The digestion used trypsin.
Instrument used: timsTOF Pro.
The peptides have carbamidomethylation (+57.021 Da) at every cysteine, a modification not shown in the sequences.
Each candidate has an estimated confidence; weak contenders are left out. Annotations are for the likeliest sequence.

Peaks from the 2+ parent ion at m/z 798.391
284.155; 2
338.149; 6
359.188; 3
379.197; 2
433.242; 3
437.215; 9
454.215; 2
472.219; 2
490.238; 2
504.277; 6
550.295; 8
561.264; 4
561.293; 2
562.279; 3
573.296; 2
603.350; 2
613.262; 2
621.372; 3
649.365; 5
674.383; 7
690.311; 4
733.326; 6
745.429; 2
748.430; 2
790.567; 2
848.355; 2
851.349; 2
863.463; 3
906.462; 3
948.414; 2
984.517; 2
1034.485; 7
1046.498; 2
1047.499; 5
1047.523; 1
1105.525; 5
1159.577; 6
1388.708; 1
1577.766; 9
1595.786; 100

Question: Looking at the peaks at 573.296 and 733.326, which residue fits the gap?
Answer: The gap equals 160.030 and corresponds to cysteine (C) with carbamidomethylation, which has a residue mass of 160.031.

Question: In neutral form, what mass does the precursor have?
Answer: 1594.767 Da, calculated as (m/z − 1.00728) × 2.

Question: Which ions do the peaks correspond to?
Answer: 573.296 y(5)+, 733.326 y(6)+ +C, 848.355 y(7)+ +D, 1046.498 y(9)+ +VV, 1159.577 y(10)+ +I, 338.149 b(3)+ +HAE, 437.215 b(4)+ +V, 550.295 b(5)+ +I, 649.365 b(6)+ +V, 748.430 b(7)+ +V, 863.463 b(8)+ +D, 621.372 a(6)+, 1595.786 p+

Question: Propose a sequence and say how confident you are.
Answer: HAEVIVVDCPSVDR (highly likely, 90%)
Probable co-eluting peptide: ASVTMAECAAVASGAAK (2+, m/z 797.88): 433.242 y(5)+, 504.277 y(6)+, 674.383 y(8)+, 690.311 b(7)+, 1034.485 y(11)+, 1105.525 y(12)+